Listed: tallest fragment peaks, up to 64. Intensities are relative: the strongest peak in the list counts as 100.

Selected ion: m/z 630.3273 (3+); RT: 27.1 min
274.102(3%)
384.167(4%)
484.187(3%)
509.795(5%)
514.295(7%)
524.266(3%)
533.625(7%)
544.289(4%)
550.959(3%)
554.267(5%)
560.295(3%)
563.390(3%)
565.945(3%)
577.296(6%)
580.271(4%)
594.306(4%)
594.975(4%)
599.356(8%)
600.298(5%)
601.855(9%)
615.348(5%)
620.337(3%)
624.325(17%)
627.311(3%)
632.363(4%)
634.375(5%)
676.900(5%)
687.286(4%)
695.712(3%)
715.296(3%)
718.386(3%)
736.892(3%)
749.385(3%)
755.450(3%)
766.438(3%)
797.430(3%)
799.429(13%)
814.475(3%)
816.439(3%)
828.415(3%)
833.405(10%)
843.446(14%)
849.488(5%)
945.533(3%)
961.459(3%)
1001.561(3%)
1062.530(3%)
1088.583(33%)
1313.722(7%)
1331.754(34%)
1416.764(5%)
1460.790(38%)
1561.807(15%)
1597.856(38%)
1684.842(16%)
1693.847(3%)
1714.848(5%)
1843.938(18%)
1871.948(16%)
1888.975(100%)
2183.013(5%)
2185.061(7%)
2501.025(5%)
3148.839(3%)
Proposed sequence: (cam)-FSHEEIAMATVTALRR
Probability: 0.35
Neutral mass: 1887.960 Da
Fragment assignments: y_9++ = 509.795, y_5-NH3 = 599.356, y_11++ = 601.855, precursor-H2O+++ = 624.325, b_5 = 687.286, y_14++ = 799.429, y_9-NH3 = 1001.561, y_12-H2O = 1313.722, y_12 = 1331.754, y_13 = 1460.790, y_14 = 1597.856, b_15 = 1714.848, precursor = 1888.975

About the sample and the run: Species of origin: Homo sapiens. Enzymatic digestion was performed using trypsin. Spectrometer: maXis.